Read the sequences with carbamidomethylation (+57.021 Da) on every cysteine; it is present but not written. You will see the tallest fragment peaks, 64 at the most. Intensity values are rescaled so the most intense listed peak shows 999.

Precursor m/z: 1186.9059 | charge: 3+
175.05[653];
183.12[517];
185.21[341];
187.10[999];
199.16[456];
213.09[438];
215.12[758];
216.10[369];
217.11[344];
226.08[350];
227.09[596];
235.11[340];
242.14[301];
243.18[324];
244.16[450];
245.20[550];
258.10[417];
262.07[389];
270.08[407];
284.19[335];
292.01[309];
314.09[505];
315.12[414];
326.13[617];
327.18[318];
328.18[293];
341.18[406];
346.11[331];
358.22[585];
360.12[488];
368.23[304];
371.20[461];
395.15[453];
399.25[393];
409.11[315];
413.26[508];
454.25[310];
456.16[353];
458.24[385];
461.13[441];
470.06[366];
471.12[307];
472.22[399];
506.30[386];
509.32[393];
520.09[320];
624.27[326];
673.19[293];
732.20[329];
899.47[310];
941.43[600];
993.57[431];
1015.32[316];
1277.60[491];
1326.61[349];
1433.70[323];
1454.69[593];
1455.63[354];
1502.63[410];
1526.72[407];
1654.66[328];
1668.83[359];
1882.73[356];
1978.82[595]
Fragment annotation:
175.05 y1+ +R
993.57 y9+
1326.61 y12+ +YGI
1454.69 y14+ +GA
941.43 y18++
215.12 b2+ +TL
187.10 a2+
1455.63 y14+ M+1
Best match: TLTDEDIAGYVASDEPLDKAGAYGIQGLGGCFVR 60%

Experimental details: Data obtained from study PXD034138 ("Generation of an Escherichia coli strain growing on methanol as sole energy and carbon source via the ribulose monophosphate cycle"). Source species: Escherichia coli. Recorded for this sample: material: cells. Digestion was done with trypsin. Data were collected on Orbitrap Fusion Lumos. MS2 resolution: low (0.5 m/z tolerance).